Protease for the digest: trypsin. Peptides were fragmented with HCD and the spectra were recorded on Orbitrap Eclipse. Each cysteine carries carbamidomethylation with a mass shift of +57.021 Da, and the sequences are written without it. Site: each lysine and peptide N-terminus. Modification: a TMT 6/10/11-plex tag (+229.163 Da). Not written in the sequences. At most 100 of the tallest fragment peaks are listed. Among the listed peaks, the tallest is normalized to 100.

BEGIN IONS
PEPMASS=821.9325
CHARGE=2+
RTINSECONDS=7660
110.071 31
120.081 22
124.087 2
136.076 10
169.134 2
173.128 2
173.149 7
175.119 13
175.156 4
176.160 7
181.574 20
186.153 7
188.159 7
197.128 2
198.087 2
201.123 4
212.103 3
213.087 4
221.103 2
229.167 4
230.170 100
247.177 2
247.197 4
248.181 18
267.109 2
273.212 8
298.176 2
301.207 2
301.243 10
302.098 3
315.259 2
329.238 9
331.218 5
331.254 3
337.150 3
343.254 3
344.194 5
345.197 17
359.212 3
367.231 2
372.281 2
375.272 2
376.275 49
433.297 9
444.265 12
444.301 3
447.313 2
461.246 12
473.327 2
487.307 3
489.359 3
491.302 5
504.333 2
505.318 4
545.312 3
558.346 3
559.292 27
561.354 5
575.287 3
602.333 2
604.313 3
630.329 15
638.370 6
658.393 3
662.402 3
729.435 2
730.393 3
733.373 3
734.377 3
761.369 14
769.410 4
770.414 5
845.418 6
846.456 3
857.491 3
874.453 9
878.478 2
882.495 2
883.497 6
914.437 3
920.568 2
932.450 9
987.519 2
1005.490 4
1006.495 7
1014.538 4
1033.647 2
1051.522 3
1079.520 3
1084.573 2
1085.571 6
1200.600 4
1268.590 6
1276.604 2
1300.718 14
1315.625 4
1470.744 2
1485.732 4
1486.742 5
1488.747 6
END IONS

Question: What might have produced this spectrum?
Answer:
1. VDDAMLMFDK [99%]

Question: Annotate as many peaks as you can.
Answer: 120.081 is Imm-F, 230.170 is whole tag, 301.243 is a1, 302.098 is DDA internal, 329.238 is b1, 376.275 is y1, 444.265 is b2, 491.302 is y2, 559.292 is b3, 602.333 is a4, 630.329 is b4, 638.370 is y3, 733.373 is a5, 761.369 is b5, 769.410 is y4, 846.456 is a6, 874.453 is b6, 882.495 is y5, 1005.490 is b7, 1084.573 is y7